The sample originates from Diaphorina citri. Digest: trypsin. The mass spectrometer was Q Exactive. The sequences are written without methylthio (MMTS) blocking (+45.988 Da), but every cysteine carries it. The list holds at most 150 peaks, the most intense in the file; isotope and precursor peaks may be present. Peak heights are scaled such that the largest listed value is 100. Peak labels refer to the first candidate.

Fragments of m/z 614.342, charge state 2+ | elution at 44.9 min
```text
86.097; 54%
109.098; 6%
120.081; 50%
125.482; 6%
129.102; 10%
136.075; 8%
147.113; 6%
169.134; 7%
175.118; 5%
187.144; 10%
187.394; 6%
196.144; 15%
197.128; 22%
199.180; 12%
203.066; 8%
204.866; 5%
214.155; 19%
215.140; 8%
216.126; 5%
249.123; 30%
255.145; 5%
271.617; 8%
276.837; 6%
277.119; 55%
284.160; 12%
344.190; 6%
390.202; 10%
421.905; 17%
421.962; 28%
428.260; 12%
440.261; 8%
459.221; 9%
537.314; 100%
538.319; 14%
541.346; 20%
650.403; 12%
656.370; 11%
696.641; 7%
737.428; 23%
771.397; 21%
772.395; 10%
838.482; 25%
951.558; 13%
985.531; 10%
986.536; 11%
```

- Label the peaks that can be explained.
  175.118 y1 +R, 440.261 y4 +PAP, 537.314 y5 +P, 650.403 y6 +I, 737.428 y7 +S, 838.482 y8 +T, 951.558 y9 +L, 277.119 b2 +FE, 390.202 b3 +L, 255.145 y2-NH3, 249.123 a2, 187.144 int LT-CO, 197.128 int LT-H2O, 215.140 int LT, 86.097 imm. L/I, 120.081 imm. F, 538.319 y5 iso1

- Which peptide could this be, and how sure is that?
  FELTSIPPAPR
Confidence: very strong, 99%